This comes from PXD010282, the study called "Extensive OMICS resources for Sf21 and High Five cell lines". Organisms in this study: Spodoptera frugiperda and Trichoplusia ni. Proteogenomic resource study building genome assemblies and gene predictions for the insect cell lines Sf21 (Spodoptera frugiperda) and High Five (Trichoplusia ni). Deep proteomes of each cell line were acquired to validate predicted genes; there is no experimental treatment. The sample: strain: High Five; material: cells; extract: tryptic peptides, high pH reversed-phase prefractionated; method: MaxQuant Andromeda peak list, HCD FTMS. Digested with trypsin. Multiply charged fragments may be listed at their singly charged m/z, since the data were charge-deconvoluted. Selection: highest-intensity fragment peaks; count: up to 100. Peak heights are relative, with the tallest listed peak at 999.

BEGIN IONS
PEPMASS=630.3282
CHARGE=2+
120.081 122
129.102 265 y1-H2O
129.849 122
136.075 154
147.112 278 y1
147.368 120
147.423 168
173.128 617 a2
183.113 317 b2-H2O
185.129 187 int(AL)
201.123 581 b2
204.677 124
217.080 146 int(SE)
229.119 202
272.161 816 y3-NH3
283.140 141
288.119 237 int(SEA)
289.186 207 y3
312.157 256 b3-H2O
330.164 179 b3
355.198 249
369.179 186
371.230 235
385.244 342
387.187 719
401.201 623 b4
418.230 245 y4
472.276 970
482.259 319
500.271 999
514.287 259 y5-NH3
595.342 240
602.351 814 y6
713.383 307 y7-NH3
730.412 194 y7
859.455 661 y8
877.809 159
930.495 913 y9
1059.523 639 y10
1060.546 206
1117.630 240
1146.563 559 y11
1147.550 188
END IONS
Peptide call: LSEAEQALEAAK
How sure: 99%
Formula: C53H90N14O21
Backbone bonds with an ion: 9 of 11
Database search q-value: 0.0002
Species: Trichoplusia ni